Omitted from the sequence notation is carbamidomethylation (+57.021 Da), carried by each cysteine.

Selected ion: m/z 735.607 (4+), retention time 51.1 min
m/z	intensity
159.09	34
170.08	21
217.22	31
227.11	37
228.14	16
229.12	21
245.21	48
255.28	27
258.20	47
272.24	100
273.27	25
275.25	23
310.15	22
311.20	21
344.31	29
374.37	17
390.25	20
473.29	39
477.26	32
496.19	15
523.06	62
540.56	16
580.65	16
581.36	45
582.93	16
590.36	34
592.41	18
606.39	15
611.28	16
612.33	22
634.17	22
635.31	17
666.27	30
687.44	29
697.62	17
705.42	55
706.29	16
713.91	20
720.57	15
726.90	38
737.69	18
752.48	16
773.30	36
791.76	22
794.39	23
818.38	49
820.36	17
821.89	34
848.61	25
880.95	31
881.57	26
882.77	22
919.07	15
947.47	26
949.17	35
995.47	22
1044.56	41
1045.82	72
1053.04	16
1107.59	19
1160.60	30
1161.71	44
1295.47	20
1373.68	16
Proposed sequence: WINAGHEEDELKPFVEPELDISDQK selected as M+1
Probability: 70%
Other contenders: WIN[Deamidated]AGHEEDELKPFVEPELDISDQK, probability 15%
The extra dalton could be deamidation or an isotope peak.
Protein match: MAP/microtubule affinity-regulating kinase 3 (MARK3, P27448); Species: Homo sapiens; Precursor neutral mass: 2938.399 Da (M+1 peak)
Peak labels (best match):
  159.09 immonium W
  258.20 y2-NH3
  272.24 a2
  275.25 y2
  390.25 y3
  477.26 y4
  523.06 y9 2+
  590.36 y5
  687.44 y6-H2O
  705.42 y6
  706.29 y6 13C
  818.38 y7
  947.47 y8
  1044.56 y9

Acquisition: The study's record names Homo sapiens and Human coronavirus OC43. Sample details: strain: HEK293; material: cells. Digestion enzyme: trypsin. Fragmentation was carried out by HCD, with Orbitrap Fusion Lumos as the instrument. Fragments were measured at unit resolution, so match them within 0.5 m/z.